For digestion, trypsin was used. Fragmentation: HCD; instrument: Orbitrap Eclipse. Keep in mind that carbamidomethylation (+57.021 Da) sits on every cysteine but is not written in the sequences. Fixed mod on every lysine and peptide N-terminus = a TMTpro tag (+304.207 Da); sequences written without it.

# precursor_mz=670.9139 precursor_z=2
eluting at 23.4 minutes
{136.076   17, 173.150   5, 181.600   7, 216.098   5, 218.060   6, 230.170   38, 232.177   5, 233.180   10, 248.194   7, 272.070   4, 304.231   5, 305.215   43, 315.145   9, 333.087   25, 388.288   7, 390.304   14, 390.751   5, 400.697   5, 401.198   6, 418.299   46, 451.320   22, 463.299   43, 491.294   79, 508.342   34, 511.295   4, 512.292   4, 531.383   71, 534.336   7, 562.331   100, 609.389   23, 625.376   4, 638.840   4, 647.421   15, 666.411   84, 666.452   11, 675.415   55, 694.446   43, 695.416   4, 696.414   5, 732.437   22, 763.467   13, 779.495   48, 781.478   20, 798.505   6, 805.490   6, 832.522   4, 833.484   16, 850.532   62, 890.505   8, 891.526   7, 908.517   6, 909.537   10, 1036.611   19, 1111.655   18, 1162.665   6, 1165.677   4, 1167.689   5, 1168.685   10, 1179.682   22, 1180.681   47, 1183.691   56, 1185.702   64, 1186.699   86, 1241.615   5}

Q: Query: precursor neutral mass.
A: Mass (neutral) 1339.813 Da, computed as (m/z − 1.00728) × 2.

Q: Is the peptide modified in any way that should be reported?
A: No reportable modification.

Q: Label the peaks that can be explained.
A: y1 451.32 | y2 508.34 | y3 609.39 | y4 666.41 | y5 779.50 | y6 850.53 | b1 491.29 | b2 562.33 | b3 675.42 | b4 732.44 | b5 833.48 | b6 890.51 | y6-H2O 832.52 | a1 463.30 | a2 534.34 | a3 647.42 | a5 805.49 | internal GTG 216.10 | tag ion 305.22

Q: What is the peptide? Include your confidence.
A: WAIGTGK
Match confidence: almost certain